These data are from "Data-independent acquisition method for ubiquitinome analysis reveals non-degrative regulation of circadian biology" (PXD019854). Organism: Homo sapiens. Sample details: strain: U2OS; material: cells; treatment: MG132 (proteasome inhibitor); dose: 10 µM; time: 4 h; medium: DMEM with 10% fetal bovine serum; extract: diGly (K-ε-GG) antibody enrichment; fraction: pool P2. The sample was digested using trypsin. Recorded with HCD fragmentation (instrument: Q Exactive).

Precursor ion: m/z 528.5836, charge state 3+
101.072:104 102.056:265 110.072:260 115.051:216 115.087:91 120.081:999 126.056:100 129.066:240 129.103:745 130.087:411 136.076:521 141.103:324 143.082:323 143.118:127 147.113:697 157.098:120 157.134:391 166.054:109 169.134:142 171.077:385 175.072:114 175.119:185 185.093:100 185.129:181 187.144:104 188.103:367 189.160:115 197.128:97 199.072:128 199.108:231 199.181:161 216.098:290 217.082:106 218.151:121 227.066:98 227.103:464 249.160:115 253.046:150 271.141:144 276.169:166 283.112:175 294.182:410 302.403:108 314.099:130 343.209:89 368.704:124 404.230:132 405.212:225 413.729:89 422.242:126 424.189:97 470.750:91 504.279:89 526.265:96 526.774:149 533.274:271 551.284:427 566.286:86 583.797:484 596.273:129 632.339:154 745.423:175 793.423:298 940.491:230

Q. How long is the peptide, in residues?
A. It has 12 residues.

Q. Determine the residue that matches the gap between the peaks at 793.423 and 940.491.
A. The two peaks differ by 147.068; this matches phenylalanine (F), residue mass 147.068.

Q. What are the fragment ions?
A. y1 +K = 147.11, y2 +F = 294.18, y3 +Q = 422.24, y4 +E = 551.28, y5 +K(gg) = 793.42, y6 +F = 940.49, y6++ = 470.75, y8++ +PE = 583.80, b2 +NT = 216.10, y1-H2O = 129.10, y1-NH3 = 130.09, y3-H2O = 404.23, y3-NH3 = 405.21, y4-H2O = 533.27, y7-H2O++ = 526.27, b2-NH3 = 199.07, b3-NH3 = 314.10, a2 = 188.10, Imm-Q = 101.07, Imm-E = 102.06, Imm-F = 120.08

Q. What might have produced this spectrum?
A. {"NTDSPEFK(gg)EQFK": "99%"}

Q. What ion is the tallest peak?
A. m/z 120.081 = Imm-F; the immonium ion of phenylalanine.

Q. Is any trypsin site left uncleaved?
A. Zero.

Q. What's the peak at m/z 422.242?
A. The signal at m/z 422.242 is annotated y3: the last 3 residues (QFK), charge 1+.

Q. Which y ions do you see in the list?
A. y1, y2, y3, y4, y5, y6 and y8.